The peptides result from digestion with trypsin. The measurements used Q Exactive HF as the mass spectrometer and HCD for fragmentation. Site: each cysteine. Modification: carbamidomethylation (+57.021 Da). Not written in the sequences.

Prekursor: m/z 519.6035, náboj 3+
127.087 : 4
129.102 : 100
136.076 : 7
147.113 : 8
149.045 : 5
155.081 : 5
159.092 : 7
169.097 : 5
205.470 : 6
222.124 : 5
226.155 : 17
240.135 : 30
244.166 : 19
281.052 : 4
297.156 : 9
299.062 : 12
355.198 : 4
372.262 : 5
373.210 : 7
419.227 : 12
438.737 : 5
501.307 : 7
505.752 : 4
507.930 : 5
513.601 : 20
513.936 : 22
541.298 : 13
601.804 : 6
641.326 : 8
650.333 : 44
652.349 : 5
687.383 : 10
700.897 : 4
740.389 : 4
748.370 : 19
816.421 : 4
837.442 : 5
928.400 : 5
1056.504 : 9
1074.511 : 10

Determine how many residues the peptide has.
It has 12 residues.

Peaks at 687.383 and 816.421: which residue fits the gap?
The gap amounts to 129.038; the matching residue is glutamate (E) at residue mass 129.043.

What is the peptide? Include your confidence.
- EKPKEEEWEKPK [very strong, 99%]

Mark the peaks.
129.102: y1-18; 650.333: y10^2; 240.135: b2-18; 513.936: prec-17^3; 513.601: prec-18^3; 244.166: y2; 226.155: y2-18; 687.383: y5; 1074.511: y8; 1056.504: b8; 641.326: y10-18^2; 147.113: y1; 501.307: y4; 159.092: W immonium; 601.804: y9^2; 372.262: y3; 169.097: b3-18^2; 355.198: b3; 816.421: y6

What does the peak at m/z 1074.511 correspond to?
The peak at m/z 1074.511 is assigned to y8, which represents the last 8 residues (EEEWEKPK), charge 1+.